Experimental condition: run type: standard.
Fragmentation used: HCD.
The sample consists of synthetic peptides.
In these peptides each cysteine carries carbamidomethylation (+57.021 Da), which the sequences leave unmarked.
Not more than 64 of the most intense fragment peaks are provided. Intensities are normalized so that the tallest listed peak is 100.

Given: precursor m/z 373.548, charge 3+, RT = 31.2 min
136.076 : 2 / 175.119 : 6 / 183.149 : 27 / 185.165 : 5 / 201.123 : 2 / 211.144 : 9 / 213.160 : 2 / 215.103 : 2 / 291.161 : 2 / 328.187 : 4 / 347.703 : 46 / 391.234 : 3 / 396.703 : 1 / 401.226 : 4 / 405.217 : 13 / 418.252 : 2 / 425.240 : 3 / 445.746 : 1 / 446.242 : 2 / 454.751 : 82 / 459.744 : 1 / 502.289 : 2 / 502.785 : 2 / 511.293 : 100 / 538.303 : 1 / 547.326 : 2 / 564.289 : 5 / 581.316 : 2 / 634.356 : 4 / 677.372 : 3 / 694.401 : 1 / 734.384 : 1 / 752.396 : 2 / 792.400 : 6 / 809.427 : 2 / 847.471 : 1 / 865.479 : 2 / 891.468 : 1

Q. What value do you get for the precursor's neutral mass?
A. Computed: 1117.622 Da. Method: (m/z − 1.00728) × 3.

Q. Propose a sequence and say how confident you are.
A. PLVDLYSRR
Estimated probability: 99%
Competing matches: -

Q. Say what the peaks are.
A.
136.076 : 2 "imm(Y)" / 175.119 : 6 "y1" / 183.149 : 27 "a2" / 185.165 : 5 "internal-LV-CO" / 201.123 : 2 "none" / 211.144 : 9 "b2" / 213.160 : 2 "internal-LV" / 215.103 : 2 "internal-VD" / 291.161 : 2 "y4²⁺" / 328.187 : 4 "internal-LVD" / 347.703 : 46 "y5²⁺" / 391.234 : 3 "none" / 396.703 : 1 "y6-NH3²⁺" / 401.226 : 4 "y3-NH3" / 405.217 : 13 "y6²⁺" / 418.252 : 2 "y3" / 425.240 : 3 "b4" / 445.746 : 1 "y7-H2O²⁺" / 446.242 : 2 "y7-NH3²⁺" / 454.751 : 82 "y7²⁺" / 459.744 : 1 "none" / 502.289 : 2 "y8-H2O²⁺" / 502.785 : 2 "y8-H2O²⁺ isotope" / 511.293 : 100 "y8²⁺" / 538.303 : 1 "none" / 547.326 : 2 "none" / 564.289 : 5 "y4-NH3" / 581.316 : 2 "y4" / 634.356 : 4 "none" / 677.372 : 3 "y5-NH3" / 694.401 : 1 "y5" / 734.384 : 1 "none" / 752.396 : 2 "none" / 792.400 : 6 "y6-NH3" / 809.427 : 2 "y6" / 847.471 : 1 "none" / 865.479 : 2 "none" / 891.468 : 1 "y7-NH3"

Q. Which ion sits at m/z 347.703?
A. Ion y5²⁺ is the peak at m/z 347.703: the last 5 residues (LYSRR), charge 2+.